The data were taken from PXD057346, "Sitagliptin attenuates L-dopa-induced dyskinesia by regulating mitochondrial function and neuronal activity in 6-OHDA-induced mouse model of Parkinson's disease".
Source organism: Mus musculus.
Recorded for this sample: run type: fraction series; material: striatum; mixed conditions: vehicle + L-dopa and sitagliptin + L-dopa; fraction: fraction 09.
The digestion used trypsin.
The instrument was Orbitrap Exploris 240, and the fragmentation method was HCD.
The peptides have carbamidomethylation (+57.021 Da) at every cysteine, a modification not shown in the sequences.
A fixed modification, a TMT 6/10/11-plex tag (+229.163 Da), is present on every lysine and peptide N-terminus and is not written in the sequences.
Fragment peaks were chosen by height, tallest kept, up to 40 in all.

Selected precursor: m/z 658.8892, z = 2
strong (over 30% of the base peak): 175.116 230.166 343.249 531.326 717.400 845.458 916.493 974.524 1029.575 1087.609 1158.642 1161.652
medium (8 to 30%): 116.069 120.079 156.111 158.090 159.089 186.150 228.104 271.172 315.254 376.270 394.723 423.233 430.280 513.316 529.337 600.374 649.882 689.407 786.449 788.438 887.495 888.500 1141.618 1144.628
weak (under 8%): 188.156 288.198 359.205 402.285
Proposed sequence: LSTWAGALLR, 99%
Chemical formula: C58[13C]4H102N15[15N]O15 | Theoretical neutral mass: 1315.7815 Da | Precursor mass error: -13.4 ppm | Explained intensity: 74% | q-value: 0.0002 | Protein: Mitochondrial import inner membrane translocase subunit Tim29 (Timm29, Q8BGX2) | Species: Mus musculus | Measured neutral mass: 1315.764 Da | Order not fixed by the main ion series: none
What each peak is:
| m/z | ion |
|---|---|
| 158.090 | y1-NH3 |
| 159.089 | immonium W |
| 175.116 | y1 |
| 230.166 | whole tag |
| 271.172 | y2-NH3 |
| 288.198 | y2 |
| 315.254 | a1 |
| 343.249 | b1 |
| 402.285 | a2 |
| 430.280 | b2 |
| 513.316 | b3-H2O |
| 529.337 | y5 |
| 531.326 | b3 |
| 600.374 | y6 |
| 649.882 | precursor-H2O(2+) |
| 689.407 | a4 |
| 717.400 | b4 |
| 786.449 | y7 |
| 788.438 | b5 |
| 845.458 | b6 |
| 887.495 | y8 |
| 888.500 | a7 |
| 916.493 | b7 |
| 974.524 | y9 |
| 1029.575 | b8 |